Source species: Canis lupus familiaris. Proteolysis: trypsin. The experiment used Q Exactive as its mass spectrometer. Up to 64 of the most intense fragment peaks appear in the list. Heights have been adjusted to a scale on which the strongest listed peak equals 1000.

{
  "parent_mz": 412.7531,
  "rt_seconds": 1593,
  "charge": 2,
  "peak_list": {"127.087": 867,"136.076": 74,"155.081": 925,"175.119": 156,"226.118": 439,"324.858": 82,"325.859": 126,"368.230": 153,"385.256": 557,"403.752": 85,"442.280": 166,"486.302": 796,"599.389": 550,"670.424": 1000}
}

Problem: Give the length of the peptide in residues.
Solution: It contains 8 residues.

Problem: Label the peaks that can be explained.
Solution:
175.119: y1
385.256: y3
486.302: y4
599.389: y5
670.424: y6
155.081: b2
226.118: b3
368.230: y3-17
127.087: a2

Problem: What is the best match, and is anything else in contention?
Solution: GPALTPIR, 0.99

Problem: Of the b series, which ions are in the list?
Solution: b2 and b3.

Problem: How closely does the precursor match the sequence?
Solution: Calculated m/z 412.7531 implies an error of +0.1 ppm.

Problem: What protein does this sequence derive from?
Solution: Lipolysis stimulated lipoprotein receptor (LSR, A0A8C0M5W4), residues 446 to 453.

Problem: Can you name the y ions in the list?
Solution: y1, y3, y4, y5 and y6.